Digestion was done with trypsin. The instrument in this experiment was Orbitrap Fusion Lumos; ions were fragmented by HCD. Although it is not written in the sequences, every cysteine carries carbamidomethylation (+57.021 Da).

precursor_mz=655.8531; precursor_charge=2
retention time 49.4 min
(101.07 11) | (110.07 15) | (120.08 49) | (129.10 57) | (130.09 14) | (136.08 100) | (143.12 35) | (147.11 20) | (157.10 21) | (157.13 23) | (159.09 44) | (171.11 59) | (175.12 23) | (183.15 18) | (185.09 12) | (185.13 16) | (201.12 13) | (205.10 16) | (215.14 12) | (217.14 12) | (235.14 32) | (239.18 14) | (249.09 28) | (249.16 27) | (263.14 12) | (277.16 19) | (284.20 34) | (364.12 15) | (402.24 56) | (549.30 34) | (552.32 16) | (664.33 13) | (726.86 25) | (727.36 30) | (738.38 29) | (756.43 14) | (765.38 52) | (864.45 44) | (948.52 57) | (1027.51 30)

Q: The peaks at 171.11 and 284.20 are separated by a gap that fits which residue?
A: The difference is 113.09, which corresponds to leucine or isoleucine (L/I), residue mass 113.08.

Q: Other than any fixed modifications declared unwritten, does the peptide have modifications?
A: No reportable modification.

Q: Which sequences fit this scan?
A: VALYVTDFPSAK
Confidence in the match: near certain, 99%

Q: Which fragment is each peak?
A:
| m/z | ion |
|---|---|
| 147.11 | y1 |
| 402.24 | y4 |
| 549.30 | y5 |
| 664.33 | y6 |
| 765.38 | y7 |
| 864.45 | y8 |
| 1027.51 | y9 |
| 171.11 | b2 |
| 284.20 | b3 |
| 129.10 | y1-H2O |
| 130.09 | y1-NH3 |
| 201.12 | y2-NH3 |
| 143.12 | a2 |
| 157.10 | internal PS-CO |
| 157.13 | internal AL-CO |
| 185.09 | internal PS |
| 185.13 | internal AL |
| 235.14 | internal YV-CO |
| 249.16 | internal LY-CO |
| 263.14 | internal YV |
| 277.16 | internal LY |
| 120.08 | F immonium |
| 136.08 | Y immonium |
Probable co-eluting peptide: M[Oxidation]TDPIADYLTR (2+), giving y1 175.12, b2 249.09, b3 364.12, y4 552.32, y6 738.38, y8 948.52